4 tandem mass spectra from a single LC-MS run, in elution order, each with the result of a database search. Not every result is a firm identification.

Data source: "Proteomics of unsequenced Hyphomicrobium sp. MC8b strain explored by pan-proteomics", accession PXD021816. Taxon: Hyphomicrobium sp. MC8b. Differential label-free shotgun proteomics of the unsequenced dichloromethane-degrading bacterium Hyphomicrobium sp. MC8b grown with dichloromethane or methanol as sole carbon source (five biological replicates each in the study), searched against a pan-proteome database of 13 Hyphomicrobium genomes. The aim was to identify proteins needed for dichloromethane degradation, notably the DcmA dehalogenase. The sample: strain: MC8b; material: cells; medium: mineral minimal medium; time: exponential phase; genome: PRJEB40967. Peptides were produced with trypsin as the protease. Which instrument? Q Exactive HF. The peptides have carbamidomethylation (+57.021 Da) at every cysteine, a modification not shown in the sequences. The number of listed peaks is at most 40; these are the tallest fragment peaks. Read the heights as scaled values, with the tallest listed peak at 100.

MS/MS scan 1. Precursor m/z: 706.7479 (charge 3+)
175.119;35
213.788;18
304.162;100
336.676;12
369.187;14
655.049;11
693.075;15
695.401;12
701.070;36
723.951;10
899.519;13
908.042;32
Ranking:
1. RGLRPIVAINKIDRPDER	uncertain
Measured neutral mass: 2117.222 Da
Fragment assignments: y1 175.119 | y2 304.162 | y5 2+ 336.676 | b13 2+ 723.951 | b16 2+ 908.042 | p-NH3 3+ 701.070 | int(DRP) 369.187

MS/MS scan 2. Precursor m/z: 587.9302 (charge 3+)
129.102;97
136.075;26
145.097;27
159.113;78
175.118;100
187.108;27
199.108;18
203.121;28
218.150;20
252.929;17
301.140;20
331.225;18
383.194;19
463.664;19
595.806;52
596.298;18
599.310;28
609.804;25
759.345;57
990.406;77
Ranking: none found
Measured neutral mass: 1760.769 Da

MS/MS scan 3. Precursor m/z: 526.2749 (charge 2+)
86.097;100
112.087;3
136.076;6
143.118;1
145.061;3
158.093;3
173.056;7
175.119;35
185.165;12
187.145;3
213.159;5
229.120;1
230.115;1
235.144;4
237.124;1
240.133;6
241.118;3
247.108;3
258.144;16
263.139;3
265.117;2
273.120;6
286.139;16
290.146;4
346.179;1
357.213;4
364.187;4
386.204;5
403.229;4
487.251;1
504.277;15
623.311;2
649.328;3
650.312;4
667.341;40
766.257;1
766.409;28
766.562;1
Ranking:
1. SAVDYLLDR	outside chance
Measured neutral mass: 1050.535 Da
Fragment assignments: y1 175.119 | y2 290.146 | y3 403.229 | b3 258.144 | y1-NH3 158.093 | y2-NH3 273.120 | y3-NH3 386.204 | b3-H2O 240.133 | int(LD) 229.120 | int(AVD) 286.139 | imm L/I 86.097 | imm R-NH3 112.087 | imm Y 136.076

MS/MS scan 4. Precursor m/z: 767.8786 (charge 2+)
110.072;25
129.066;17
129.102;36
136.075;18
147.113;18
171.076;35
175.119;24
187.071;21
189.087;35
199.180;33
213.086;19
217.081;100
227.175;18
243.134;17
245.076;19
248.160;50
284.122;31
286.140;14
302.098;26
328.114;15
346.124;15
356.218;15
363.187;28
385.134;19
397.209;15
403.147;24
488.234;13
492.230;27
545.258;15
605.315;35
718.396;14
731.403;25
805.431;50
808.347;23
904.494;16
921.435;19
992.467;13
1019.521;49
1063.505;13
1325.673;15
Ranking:
1. TDEGIDISLLEDSK	probable
Elemental formula: C64H107N15O28 | Measured neutral mass: 1533.743 Da | Residues whose order the peaks leave open: T1-D2, I7-S13
Fragment assignments: y1 147.113 | y8 904.494 | y9 1019.521 | b2 217.081 | b3 346.124 | b4 403.147 | y1-H2O 129.102 | b3-H2O 328.114 | b4-H2O 385.134 | a2 189.087 | int(GID) 286.140 | int(DEG) 302.098 | int(LLE) 356.218